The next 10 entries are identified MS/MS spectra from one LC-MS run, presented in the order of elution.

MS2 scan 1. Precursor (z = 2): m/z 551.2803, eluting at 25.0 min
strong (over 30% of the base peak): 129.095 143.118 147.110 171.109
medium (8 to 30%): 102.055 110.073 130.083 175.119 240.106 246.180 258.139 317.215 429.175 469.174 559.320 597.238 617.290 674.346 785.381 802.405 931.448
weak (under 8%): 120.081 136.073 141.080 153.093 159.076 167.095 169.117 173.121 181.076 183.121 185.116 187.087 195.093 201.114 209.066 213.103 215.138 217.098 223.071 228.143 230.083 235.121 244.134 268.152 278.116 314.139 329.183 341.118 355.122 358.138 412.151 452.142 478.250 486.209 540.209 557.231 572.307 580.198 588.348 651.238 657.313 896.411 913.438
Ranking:
#1 GLEQDNQAVK, very high, 99%
Modifications: none
Cleavages seen: 6 of 9
Assigned peaks:
- Imm-E, 102.055
- a2, 143.118
- y2, 246.180
- y3, 317.215
- internal QDN, 358.138
- internal DNQA, 429.175
- y5, 559.320
- y6-17, 657.313
- y6, 674.346
- y7-17, 785.381
- y7, 802.405
- y8-18, 913.438
- y8, 931.448

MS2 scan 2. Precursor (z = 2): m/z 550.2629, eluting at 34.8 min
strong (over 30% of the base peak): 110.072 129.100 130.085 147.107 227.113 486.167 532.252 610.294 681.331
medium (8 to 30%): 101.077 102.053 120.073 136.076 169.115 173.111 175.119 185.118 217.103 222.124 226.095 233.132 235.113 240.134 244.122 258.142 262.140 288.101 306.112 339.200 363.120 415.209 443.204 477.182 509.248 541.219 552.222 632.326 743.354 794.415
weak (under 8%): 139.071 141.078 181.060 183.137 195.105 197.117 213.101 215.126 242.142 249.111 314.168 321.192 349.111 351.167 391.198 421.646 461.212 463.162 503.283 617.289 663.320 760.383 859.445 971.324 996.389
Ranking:
#1 GTM[Oxidation]IATGGYGR, very high, 99%
Modifications: oxidation on M3
Cleavages seen: 5 of 10
Assigned peaks:
- Imm-Y, 136.076
- y1, 175.119
- b3-18, 288.101
- b3, 306.112
- y5, 509.248
- y6, 610.294
- y7-18, 663.320
- y7, 681.331
- y8, 794.415

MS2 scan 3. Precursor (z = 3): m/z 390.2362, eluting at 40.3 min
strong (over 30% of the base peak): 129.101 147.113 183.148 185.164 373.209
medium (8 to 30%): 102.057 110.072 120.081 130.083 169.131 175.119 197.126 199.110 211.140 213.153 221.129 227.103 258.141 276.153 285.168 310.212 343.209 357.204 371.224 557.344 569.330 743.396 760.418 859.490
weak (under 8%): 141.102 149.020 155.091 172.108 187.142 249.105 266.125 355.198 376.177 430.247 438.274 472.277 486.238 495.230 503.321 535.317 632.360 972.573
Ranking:
#1 VPLVQEEVKK, very high, 99%
Modifications: none
Cleavages seen: 7 of 9
Assigned peaks:
- y1-18, 129.101
- y1, 147.113
- a2, 169.131
- b2, 197.126
- b3, 310.212
- y7(2+), 430.247
- internal PLVQ, 438.274
- y4, 503.321
- y9(2+), 535.317
- y5, 632.360
- y6-17, 743.396
- y6, 760.418
- y7, 859.490
- y8, 972.573

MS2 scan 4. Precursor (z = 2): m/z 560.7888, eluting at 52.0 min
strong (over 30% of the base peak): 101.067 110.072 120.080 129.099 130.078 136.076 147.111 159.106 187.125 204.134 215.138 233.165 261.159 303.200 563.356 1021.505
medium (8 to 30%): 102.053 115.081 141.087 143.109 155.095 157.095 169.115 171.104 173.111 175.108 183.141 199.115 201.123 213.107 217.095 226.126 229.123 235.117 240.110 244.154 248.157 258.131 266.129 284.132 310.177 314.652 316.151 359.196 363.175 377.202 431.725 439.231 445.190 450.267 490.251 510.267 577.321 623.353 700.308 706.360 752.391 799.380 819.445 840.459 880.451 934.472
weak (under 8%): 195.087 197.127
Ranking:
#1 VSDIESIETK, high, 90%
Modifications: none
Cleavages seen: 8 of 9
Assigned peaks:
- Imm-E, 102.053
- y1, 147.111
- y2, 248.157
- y3-18, 359.196
- y3, 377.202
- y5, 577.321
- y6, 706.360
- y7, 819.445
- y8, 934.472
- y9, 1021.505

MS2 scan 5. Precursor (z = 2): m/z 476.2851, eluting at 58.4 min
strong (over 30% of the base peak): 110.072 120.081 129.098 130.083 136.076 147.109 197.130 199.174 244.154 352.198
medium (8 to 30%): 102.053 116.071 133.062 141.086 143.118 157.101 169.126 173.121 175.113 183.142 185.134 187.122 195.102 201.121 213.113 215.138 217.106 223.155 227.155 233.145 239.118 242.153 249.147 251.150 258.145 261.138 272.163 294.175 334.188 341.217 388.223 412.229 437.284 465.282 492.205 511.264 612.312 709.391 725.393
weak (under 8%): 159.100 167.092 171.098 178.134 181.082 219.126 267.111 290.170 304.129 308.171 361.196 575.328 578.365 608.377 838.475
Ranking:
#1 IILTHIQN, high, 90%
Modifications: none
Cleavages seen: 6 of 7
Assigned peaks:
- Imm-H, 110.072
- y1, 133.062
- y4, 511.264
- b5, 578.365
- y5, 612.312
- y6, 725.393
- y7, 838.475

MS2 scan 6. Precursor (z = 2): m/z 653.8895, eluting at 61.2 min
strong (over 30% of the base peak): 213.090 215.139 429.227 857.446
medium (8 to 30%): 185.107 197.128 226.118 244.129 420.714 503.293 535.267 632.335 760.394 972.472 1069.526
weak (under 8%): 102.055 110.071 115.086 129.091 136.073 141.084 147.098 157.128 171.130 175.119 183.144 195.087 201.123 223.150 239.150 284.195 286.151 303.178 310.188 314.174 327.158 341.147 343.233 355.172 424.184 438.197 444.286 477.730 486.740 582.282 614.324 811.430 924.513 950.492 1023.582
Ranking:
#1 LAVVITEHTPVK, high, 90%
Modifications: none
Cleavages seen: 5 of 11
Assigned peaks:
- Imm-E, 102.055
- Imm-H, 110.071
- b3, 284.195
- y3, 343.233
- y4, 444.286
- y9-18(2+), 503.293
- y7, 811.430
- y8, 924.513
- y9, 1023.582

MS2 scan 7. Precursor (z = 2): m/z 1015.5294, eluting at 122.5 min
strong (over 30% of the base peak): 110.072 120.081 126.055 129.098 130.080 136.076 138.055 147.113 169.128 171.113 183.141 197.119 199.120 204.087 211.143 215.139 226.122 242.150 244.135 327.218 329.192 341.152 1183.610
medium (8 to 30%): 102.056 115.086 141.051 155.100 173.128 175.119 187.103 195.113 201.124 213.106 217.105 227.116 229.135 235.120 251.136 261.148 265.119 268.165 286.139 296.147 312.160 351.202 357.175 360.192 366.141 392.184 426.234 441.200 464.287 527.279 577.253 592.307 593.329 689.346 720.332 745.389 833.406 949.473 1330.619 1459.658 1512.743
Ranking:
#1 IGALYDLTPHNEIELGFK, high, 90%
Modifications: none
Cleavages seen: 7 of 17
Assigned peaks:
- Imm-E, 102.056
- Imm-H, 110.072
- Imm-F, 120.081
- Imm-Y, 136.076
- y1, 147.113
- b2, 171.113
- b3, 242.150
- y3, 351.202
- internal NEI, 357.175
- internal LYD, 392.184
- y4, 464.287
- y10(2+), 592.307
- y5, 593.329
- internal PHNEIE, 720.332
- y10, 1183.610

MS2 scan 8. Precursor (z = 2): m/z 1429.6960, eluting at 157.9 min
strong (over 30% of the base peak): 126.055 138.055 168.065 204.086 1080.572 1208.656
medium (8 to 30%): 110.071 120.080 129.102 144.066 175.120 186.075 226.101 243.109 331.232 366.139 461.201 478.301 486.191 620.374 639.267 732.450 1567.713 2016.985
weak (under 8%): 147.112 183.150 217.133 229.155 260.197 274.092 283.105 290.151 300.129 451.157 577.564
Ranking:
#1 NQGGELGWFDQSTMVKPFTDAAFALK, high, 90%
Modifications: none
Cleavages seen: 11 of 25
Assigned peaks:
- Imm-F, 120.080
- y1-18, 129.102
- y1, 147.112
- b2, 243.109
- y2, 260.197
- b3-17, 283.105
- internal AAF, 290.151
- b3, 300.129
- y3, 331.232
- internal PFTD, 461.201
- y4, 478.301
- b5, 486.191
- y6, 620.374
- b7-17, 639.267
- y10, 1080.572
- y11, 1208.656
- y18, 2016.985

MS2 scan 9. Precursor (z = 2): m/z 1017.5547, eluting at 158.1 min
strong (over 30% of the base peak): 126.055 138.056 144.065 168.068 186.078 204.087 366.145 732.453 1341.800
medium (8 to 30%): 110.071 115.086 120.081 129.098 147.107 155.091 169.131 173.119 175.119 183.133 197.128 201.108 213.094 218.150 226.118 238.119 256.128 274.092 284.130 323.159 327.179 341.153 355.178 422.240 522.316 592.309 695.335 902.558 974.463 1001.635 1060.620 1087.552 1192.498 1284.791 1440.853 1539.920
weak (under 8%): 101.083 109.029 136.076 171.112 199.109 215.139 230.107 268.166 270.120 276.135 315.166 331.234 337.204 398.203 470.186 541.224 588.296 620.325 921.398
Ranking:
#1 KDATTATDAVISTITDVLAK, high, 90%
Modifications: none
Cleavages seen: 6 of 19
Assigned peaks:
- y2, 218.150
- b2-18, 226.118
- b3, 315.166
- y3, 331.234
- b4-18, 398.203
- b6, 588.296
- b10, 974.463
- y10, 1060.620
- b11, 1087.552

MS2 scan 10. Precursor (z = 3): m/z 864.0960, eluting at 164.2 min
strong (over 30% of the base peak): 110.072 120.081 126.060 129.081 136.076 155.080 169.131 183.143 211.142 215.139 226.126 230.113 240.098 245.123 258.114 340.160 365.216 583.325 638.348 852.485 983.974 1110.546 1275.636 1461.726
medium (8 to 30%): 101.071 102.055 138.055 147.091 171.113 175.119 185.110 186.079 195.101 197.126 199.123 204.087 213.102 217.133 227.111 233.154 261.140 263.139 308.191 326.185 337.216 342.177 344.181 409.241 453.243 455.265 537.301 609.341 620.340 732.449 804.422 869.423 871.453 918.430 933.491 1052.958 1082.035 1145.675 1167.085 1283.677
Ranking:
#1 EQLGPVTQEFWDNLEKETASLR, high, 90%
Modifications: none
Cleavages seen: 8 of 21
Assigned peaks:
- Imm-Q, 101.071
- a1, 102.055
- Imm-F, 120.081
- y1, 175.119
- a2, 230.113
- b2-18, 240.098
- y14(2+), 869.423
- y8, 933.491
- y16(2+), 983.974
- y18(2+), 1082.035
- y19(2+), 1110.546
- y20(2+), 1167.085
- y12, 1461.726

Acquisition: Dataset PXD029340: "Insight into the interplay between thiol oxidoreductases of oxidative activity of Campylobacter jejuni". Source organism: Campylobacter jejuni subsp. jejuni 81116. The study characterises the oxidative Dsb disulfide-bond system of Campylobacter jejuni, combining structural and biochemical work on two monomeric DsbA proteins. Comparative proteomics of periplasmic extracts compared wild-type cells with a double mutant lacking DsbA1 and C8J_1298, with three biological replicates each, to identify Dsb substrates. The sample: strain: 81116; genome: CP000814; material: cells; extract: periplasmic proteins (osmotic shock, TCA precipitation); medium: BHI with 5% fetal bovine serum; time: 16-18 h; setting: microaerobic, 37 °C. Enzyme used for proteolysis: trypsin. Mass spectrometer used: Q Exactive.